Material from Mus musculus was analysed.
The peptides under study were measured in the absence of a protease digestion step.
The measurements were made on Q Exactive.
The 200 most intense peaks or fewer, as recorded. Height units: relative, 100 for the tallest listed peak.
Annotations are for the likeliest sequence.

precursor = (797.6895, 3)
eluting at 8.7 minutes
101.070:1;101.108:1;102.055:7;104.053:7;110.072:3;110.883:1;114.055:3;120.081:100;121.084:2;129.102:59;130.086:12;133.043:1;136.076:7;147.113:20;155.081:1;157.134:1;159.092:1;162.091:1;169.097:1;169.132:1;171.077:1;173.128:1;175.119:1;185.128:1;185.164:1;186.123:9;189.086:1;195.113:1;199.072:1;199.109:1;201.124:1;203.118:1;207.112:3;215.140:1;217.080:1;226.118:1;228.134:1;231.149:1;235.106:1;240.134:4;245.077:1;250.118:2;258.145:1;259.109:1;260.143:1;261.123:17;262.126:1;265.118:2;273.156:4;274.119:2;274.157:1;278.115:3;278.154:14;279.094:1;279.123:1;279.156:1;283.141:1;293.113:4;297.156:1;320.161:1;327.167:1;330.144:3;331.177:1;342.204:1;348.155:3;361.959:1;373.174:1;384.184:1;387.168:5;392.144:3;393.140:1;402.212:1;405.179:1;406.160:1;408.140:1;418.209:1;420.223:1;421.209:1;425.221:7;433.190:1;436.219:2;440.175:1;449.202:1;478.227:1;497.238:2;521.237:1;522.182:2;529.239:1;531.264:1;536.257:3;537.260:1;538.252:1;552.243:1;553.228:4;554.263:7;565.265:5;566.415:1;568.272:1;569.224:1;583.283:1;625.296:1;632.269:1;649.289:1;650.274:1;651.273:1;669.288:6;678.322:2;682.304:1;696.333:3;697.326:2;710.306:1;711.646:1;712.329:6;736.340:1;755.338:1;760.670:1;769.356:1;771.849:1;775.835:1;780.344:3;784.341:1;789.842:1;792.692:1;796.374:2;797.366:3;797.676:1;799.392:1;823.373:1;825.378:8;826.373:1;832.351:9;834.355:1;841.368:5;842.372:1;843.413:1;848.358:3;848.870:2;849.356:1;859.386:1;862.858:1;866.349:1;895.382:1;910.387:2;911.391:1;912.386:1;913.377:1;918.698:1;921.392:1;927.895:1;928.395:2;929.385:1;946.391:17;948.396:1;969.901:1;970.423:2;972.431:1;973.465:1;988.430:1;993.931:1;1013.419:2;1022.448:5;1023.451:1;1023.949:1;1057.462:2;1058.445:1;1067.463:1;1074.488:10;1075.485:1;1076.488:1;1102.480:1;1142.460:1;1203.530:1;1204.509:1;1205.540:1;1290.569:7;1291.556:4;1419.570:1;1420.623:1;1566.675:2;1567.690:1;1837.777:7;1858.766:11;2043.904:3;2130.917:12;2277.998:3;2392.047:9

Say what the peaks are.
147.113 y1 +K, 278.154 y2 +M, 425.221 y3 +F, 554.263 y4 +E, 669.288 y5 +D, 832.351 y6 +Y, 946.391 y7 +N, 1074.488 y8 +K, 1203.530 y9 +E, 1290.569 y10 +S, 710.306 y11^2 +E, 1566.675 y12 +F, 848.358 y13^2 +E, 1858.766 y14 +Y, 993.931 y15^2 +K, 2043.904 y16 +G, 1022.448 y16^2, 2130.917 y17 +S, 2277.998 y18 +F, 114.055 b1 +[Acetyl]-A, 261.123 b2 +F, 348.155 b3 +S, 405.179 b4 +G, 696.333 b6 +KY, 825.378 b7 +E, 972.431 b8 +F, 780.344 b13^2, 1837.777 b15 +YD, 1057.462 b17^2 +EF, 129.102 y1-H2O, 130.086 y1-NH3, 260.143 y2-H2O, 536.257 y4-H2O, 928.395 y7-H2O, 929.385 y7-NH3, 529.239 y8-NH3^2, 921.392 y14-NH3^2, 330.144 b3-H2O, 387.168 b4-H2O, 678.322 b6-H2O, 650.274 b11-H2O^2, 771.849 b13-NH3^2, 910.387 b15-H2O^2, 320.161 a3, 186.123 internal GK, 189.086 internal ES-CO, 199.072 internal ES-H2O, 207.112 internal FS-CO, 217.080 internal ES, 235.106 internal FS, 240.134 internal EK-H2O, 245.077 internal DE, 250.118 internal NY-CO, 258.145 internal EK, 265.118 internal YE-CO, 273.156 internal SGK, 278.115 internal NY, 293.113 internal YE, 392.144 internal DEF, 393.140 internal NYD, 406.160 internal EFE, 408.140 internal YDE, 420.223 internal FSGK, 421.209 internal KYE, 436.219 internal SGKY, 478.227 internal GKYE, 521.237 internal KNYD, 522.182 internal NYDE, 568.272 internal KYEF, 569.224 internal YEFE, 101.108 immonium K, 102.055 immonium E, 104.053 immonium M, 120.081 immonium F, 136.076 immonium Y, 121.084 immonium F isotope, 262.126 b2 isotope, 274.157 internal SGK isotope, 279.156 y2 isotope, 537.260 y4-H2O isotope, 1075.485 y8 isotope, 1076.488 y8 2nd isotope, 1567.690 y12 isotope

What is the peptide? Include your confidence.
[Acetyl]-AFSGKYEFESEKNYDEFMK (confidence 99%)

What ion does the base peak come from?
The peak at m/z 120.081 belongs to immonium F, i.e. the immonium ion of phenylalanine.

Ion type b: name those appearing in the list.
b1, b2, b3, b4, b6, b7, b8, b13, b15 and b17.

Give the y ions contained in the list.
y1, y2, y3, y4, y5, y6, y7, y8, y9, y10, y11, y12, y13, y14, y15, y16, y17 and y18.